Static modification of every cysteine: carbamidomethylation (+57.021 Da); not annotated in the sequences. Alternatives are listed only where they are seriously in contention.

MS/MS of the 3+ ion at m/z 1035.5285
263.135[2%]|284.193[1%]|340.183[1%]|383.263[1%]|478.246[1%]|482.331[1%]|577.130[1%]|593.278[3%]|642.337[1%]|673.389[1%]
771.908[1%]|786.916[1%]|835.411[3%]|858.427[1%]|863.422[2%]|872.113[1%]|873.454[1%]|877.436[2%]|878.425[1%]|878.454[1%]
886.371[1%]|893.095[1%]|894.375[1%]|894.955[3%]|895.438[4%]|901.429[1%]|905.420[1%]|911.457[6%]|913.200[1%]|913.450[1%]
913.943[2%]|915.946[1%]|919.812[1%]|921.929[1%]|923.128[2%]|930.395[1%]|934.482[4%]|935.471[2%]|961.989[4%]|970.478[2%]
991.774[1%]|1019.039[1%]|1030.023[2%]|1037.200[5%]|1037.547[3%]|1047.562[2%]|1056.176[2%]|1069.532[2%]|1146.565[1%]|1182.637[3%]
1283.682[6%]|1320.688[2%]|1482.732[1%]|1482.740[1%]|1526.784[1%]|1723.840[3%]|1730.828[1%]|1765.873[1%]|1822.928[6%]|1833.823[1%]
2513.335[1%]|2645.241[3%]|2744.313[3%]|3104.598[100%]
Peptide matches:
#1 VIAVVDEEDVLTPLEYGNTIVEIDTETK [very likely, 90%]
Modifications: none | Backbone bonds with an ion: 13 of 27 | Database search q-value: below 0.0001 | Species: Cuniculiplasma divulgatum
Peak assignments:
* 284.193 = b(3)
* 383.263 = b(4)
* 478.246 = y(4)
* 482.331 = b(5)
* 593.278 = y(5)
* 835.411 = y(7)
* 911.457 = y(16)++
* 934.482 = y(8)
* 961.989 = y(17)++
* 970.478 = b(9)
* 1047.562 = y(9)
* 1069.532 = b(10)
* 1182.637 = b(11)
* 1283.682 = b(12)
* 1482.732 = y(13)
* 3104.598 = prec

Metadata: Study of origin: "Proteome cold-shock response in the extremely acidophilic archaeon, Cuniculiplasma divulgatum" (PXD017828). Sample from Cuniculiplasma divulgatum. Digest: trypsin.